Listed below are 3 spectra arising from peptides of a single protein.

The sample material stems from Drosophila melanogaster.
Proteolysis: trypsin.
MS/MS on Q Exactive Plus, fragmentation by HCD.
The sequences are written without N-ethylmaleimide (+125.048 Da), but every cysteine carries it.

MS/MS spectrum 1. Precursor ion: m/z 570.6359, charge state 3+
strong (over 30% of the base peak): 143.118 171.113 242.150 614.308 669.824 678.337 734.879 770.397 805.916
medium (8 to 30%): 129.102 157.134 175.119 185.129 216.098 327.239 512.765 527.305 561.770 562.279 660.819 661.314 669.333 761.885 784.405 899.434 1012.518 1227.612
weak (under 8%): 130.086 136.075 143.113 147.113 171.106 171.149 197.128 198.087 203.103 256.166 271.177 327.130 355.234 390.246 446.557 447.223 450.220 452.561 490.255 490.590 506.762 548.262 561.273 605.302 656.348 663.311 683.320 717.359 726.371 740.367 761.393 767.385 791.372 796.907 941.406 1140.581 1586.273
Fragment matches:
143.12 a2
157.13 internal-AL-CO
171.11 b2
175.12 y1
185.13 internal-AL
198.09 internal-QS-H2O
216.10 internal-QS
242.15 b3
256.17 internal-AAL
327.24 a4
355.23 b4
390.25 y3
450.22 y7++
490.26 y12+++
490.59 y12+++ 13C
506.76 y8++
527.31 y4
562.28 y9-NH3++
605.30 y10-H2O++
614.31 y10++
656.35 y5
669.33 y11-H2O++
669.82 y11-NH3++
678.34 y11++
726.37 y12-NH3++
734.88 y12++
761.39 y13-H2O++
761.89 y13-NH3++
767.39 y6-NH3
770.40 y13++
784.41 y6
796.91 y14-H2O++
805.92 y14++
899.43 y7
1012.52 y8
1140.58 y9
1227.61 y10
ID: VAALQSQLDQEHSKR [0.99]

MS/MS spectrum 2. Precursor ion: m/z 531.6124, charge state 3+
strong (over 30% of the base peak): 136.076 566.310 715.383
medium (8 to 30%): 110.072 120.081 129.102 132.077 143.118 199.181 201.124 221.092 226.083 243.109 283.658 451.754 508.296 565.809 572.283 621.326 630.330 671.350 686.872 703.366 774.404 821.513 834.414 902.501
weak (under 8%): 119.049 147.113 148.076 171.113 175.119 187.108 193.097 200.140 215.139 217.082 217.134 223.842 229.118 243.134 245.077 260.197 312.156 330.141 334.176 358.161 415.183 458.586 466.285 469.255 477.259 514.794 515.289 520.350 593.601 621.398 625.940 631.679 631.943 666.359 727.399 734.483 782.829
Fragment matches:
110.07 H immonium
120.08 F immonium
136.08 Y immonium
143.12 internal-GI-CO
171.11 internal-GI
175.12 y1
193.10 a2
200.14 internal-KA
201.12 internal-DI-CO
215.14 internal-IE-CO
217.08 internal-ED-CO
221.09 b2
229.12 internal-DI
243.13 internal-IE
245.08 internal-ED
283.66 y4++
334.18 b3
358.16 internal-IED
415.18 internal-GIED
451.75 y7++
469.26 y3
477.26 y12+++
508.30 y8++
565.81 y9++
566.31 y4
621.33 y10-H2O++
630.33 y10++
686.87 y11++
703.37 y5
715.38 y12++
774.40 y6
902.50 y7
ID: YGIEDIKAHPFFR [0.99]
Probable second peptide in the scan: NQSLTFLIK (2+, m/z 532.31): y1 147.11, b2 243.11, y2 260.20, b3 330.14, y4 520.35, y5 621.40, y6 734.48, y7 821.51

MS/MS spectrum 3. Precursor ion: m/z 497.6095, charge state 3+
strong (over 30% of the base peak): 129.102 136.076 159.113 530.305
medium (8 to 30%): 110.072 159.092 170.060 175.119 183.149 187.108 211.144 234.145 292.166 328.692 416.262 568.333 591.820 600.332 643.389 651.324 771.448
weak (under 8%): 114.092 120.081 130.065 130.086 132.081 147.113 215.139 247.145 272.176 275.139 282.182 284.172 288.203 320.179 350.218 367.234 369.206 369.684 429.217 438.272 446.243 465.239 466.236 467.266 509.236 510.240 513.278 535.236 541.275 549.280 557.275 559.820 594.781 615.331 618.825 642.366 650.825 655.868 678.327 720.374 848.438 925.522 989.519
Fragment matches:
136.08 Y immonium
175.12 y1
275.14 b2-NH3
282.18 internal-PLA
288.20 y2
292.17 b2
416.26 y3
429.22 internal-PLAM(ox)
513.28 y4-NH3
530.31 y4
557.28 internal-PLAM(ox)Q
568.33 y10-CH4SO++
591.82 y10-NH3++
600.33 y10++
643.39 y5
655.87 y11-NH3++
720.37 b6
771.45 y6
848.44 b7
925.52 y8-CH4SO
989.52 y8
ID: YKPLAM(ox)QINQLR [0.99]

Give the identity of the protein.
Rho-associated protein kinase (Rok, Q9U779).

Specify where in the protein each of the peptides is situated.
YKPLAMQINQLR (70-81), YGIEDIKAHPFFR (338-350), VAALQSQLDQEHSKR (780-794).

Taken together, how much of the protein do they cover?
The protein has 1390 residues and they cover 40 of them (3%).